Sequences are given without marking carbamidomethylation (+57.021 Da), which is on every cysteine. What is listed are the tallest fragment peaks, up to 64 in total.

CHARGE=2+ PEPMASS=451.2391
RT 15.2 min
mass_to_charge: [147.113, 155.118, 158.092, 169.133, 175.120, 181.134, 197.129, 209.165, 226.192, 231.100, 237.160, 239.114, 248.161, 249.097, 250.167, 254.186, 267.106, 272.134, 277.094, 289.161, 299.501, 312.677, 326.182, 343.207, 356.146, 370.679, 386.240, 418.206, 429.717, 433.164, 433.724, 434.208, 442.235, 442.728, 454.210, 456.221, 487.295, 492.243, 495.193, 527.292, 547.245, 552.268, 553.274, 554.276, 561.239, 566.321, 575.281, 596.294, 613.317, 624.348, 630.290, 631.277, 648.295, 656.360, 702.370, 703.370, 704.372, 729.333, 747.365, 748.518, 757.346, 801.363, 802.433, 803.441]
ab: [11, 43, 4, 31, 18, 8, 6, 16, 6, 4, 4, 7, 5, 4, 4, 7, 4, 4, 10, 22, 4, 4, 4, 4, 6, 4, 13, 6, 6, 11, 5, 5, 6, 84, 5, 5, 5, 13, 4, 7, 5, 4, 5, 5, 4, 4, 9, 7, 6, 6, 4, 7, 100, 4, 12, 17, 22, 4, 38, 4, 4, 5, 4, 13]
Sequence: (+26)-KVTEENR - fairly high
Modified residues: an acetaldehyde adduct on the N-terminus; Calculated mass: 900.4665 Da; Error: -3.2 ppm; Bonds covered: 6 of 6; Protein's organism: Mus musculus; Observed mass: 900.464 Da
Fragment annotation: 175.120 y1; 289.161 y2; 418.206 y3; 547.245 y4; 648.295 y5; 747.365 y6; 155.118 b1; 254.186 b2; 613.317 b5; 158.092 y1-NH3; 272.134 y2-NH3; 630.290 y5-H2O; 631.277 y5-NH3; 237.160 b2-NH3; 596.294 b5-NH3; 226.192 a2; 442.235 prec-H2O++; 442.728 prec-NH3++; 231.100 int(TE)

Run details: The sample under study is from Mus musculus. The sample: genotype: wild type; material: platelet releasate; treatment: thrombin 0.5 U/ml; time: 5 min; sex: male. The digest was prepared with trypsin. Which instrument and fragmentation? Q Exactive HF and HCD.